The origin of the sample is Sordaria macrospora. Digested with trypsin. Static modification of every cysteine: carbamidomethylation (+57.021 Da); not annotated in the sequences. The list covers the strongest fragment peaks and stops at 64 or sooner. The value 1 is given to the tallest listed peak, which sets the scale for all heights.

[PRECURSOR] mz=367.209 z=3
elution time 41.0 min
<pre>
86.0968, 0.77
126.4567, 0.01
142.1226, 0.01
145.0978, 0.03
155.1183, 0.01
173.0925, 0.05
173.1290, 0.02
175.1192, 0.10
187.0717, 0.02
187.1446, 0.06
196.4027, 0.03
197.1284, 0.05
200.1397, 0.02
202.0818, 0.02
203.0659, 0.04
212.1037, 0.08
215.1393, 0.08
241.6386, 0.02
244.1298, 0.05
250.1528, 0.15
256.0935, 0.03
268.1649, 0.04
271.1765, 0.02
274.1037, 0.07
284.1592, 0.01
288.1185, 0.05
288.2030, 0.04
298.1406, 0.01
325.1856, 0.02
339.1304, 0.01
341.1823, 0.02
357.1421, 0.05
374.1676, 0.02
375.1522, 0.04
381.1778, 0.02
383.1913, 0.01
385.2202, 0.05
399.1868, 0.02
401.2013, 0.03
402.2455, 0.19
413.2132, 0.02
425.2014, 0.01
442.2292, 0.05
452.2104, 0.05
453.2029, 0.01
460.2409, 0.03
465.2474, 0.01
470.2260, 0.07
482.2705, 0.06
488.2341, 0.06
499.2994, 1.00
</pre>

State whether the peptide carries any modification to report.
Modifications to report: none.

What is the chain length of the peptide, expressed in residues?
A total of 10 residues.

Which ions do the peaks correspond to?
175.1192 y1; 288.2030 y2; 402.2455 y3; 499.2994 y4; 250.1528 y4++; 215.1393 b2; 401.2013 b4; 488.2341 b5; 271.1765 y2-NH3; 385.2202 y3-NH3; 482.2705 y4-NH3; 241.6386 y4-NH3++; 197.1284 b2-H2O; 268.1649 b3-H2O; 383.1913 b4-H2O; 470.2260 b5-H2O; 187.1446 a2; 460.2409 a5; 145.0978 TA-CO internal; 173.0925 TA internal; 187.0717 AD internal; 203.0659 DS internal; 212.1037 PN internal; 256.0935 ADS-H2O internal; 274.1037 ADS internal; 288.1185 TAD internal; 325.1856 IPN internal; 375.1522 TADS internal; 86.0968 L/I immonium

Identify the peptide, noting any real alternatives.
LTADSIPNIR
Confidence: 99%

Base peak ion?
At m/z 499.2994 the ion is y4, which denotes the last 4 residues (PNIR), charge 1+.

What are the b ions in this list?
b2, b4 and b5.

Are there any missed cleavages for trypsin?
None.